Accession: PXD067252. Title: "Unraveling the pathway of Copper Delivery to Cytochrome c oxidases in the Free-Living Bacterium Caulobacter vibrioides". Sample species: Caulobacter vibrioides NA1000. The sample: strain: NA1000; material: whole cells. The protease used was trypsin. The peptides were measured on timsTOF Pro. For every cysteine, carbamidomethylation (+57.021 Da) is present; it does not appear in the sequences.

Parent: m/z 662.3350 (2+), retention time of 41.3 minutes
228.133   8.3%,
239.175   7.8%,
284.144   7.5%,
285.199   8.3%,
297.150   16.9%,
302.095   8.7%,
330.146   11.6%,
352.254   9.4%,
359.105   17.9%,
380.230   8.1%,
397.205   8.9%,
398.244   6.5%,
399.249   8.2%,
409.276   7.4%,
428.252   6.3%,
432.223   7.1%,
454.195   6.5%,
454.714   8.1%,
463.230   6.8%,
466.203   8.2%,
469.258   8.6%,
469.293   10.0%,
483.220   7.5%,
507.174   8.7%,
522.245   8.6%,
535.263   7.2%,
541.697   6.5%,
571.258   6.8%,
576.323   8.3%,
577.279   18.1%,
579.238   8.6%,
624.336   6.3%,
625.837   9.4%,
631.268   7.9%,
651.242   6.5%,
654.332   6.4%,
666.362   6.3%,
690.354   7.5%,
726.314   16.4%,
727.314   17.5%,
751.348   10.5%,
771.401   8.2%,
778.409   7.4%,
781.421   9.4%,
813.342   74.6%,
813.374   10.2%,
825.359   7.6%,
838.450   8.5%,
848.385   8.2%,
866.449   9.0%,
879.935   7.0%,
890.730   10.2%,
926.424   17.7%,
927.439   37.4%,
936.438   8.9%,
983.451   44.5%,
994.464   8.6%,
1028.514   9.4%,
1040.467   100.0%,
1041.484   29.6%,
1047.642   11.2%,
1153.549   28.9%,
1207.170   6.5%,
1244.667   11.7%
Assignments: 579.24 -> y5, 726.31 -> y6, 813.34 -> y7, 926.42 -> y8, 983.45 -> y9, 1040.47 -> y10, 1153.55 -> y11, 577.28 -> y11^2+, 398.24 -> b5, 454.71 -> y8-18^2+, 483.22 -> y9-18^2+, 380.23 -> b5-18, 228.13 -> internal LGG, 302.10 -> internal DGE
Best candidate: GLLGGLSFDGEMK - 0.99
Mods: none | Formula: C58H94N14O19S | Backbone bonds with an ion: 7 of 12 | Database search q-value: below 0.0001 | Measured neutral mass: 1322.655 Da